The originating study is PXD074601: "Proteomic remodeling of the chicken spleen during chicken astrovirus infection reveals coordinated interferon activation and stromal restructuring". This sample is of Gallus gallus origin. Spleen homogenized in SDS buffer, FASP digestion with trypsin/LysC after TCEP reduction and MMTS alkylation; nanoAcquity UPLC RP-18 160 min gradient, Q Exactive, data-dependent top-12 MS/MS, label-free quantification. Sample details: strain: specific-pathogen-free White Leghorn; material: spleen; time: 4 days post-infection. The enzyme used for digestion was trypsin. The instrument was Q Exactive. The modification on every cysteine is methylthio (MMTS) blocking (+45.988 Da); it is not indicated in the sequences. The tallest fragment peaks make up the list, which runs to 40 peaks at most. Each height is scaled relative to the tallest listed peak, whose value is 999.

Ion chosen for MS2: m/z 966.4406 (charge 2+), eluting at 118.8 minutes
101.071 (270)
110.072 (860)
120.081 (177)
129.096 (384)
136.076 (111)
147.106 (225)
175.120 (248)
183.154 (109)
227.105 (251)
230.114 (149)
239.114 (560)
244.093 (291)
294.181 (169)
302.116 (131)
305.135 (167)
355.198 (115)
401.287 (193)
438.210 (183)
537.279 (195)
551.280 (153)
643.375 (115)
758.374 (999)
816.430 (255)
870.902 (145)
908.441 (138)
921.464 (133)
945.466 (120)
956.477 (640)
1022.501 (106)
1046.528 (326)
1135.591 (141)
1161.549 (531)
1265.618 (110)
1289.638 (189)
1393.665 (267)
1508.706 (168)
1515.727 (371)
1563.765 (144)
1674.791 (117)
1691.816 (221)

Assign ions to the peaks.
175.120 -> y1 +R; 401.287 -> y3 +IL; 816.430 -> y6 +WND; 945.466 -> y7 +E; 1046.528 -> y8 +T; 1161.549 -> y9 +D; 1289.638 -> y10 +K; 1515.727 -> y12 +PE; 758.374 -> y12^2+; 302.116 -> b2 +[Acetyl]-MQ; 870.902 -> y14-18^2+; 355.198 -> internal-PEK; 101.071 -> imm(Q)

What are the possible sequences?
[Acetyl]-MQDPEKDTEWNDILR
Posterior probability: 99%
Probable co-eluting peptide: HTQAVEELTEQLEQFK, charge 2, m/z 965.48; its peaks: 239.114 -> b2; 294.181 -> y2; 438.210 -> b4; 537.279 -> b5; 551.280 -> y4; 908.441 -> b8; 921.464 -> y7; 1135.591 -> y9